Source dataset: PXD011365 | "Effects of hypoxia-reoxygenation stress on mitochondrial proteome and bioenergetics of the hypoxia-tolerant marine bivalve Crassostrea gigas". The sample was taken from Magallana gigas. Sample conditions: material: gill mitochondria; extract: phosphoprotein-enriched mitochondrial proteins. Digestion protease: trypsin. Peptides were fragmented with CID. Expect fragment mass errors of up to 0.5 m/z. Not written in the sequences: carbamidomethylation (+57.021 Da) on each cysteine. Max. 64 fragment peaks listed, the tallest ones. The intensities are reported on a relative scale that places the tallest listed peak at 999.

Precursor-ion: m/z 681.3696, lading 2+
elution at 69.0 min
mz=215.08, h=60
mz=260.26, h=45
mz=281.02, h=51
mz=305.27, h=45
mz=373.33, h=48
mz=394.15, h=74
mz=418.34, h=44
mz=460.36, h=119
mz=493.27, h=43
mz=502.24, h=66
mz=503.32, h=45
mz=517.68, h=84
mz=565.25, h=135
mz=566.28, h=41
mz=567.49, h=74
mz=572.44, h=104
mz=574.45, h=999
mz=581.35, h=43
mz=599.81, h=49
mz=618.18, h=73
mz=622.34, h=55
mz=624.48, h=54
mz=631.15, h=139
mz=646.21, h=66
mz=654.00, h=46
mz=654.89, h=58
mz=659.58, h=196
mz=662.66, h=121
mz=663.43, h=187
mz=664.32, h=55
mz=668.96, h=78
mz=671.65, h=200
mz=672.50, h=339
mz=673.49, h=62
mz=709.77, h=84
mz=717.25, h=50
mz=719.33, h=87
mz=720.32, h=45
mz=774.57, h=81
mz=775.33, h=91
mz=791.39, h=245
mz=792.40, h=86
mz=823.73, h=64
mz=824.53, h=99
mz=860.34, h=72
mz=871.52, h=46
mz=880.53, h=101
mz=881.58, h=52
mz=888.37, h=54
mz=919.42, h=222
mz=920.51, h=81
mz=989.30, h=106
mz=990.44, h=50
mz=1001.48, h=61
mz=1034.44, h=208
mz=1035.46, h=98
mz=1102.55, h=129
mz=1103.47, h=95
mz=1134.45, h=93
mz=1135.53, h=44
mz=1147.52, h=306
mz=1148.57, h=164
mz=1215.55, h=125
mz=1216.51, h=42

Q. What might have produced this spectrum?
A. TILDKCEEIIK
Match probability: 0.99

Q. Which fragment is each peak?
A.
ion	m/z
b2	215.08
y2	260.26
y3	373.33
y7^2+	460.36
y4	502.24
y8^2+	517.68
y9-18^2+	565.25
y9^2+	574.45
y5 or y10^2+	631.15
precursor-18^2+	672.50
y6	791.39
y6 isotope	792.40
b7	860.34
y7	919.42
y7 isotope	920.51
b8	989.30
b8 isotope	990.44
y8	1034.44
y8 isotope	1035.46
b9	1102.55
b9 isotope	1103.47
y9	1147.52
y9 isotope	1148.57
b10	1215.55
b10 isotope	1216.51

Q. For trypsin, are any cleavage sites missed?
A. 1 missed: after K5.

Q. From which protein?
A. 71kDa heat shock connate protein (hsp70, Q9XZJ2), residues 575 to 585 (other genes whose proteins hold it: 2).

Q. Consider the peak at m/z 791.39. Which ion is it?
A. It is y6 at m/z 791.39: the last 6 residues (CEEIIK), charge 1+.

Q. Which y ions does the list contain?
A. y2, y3, y4, y6, y7, y8 and y9.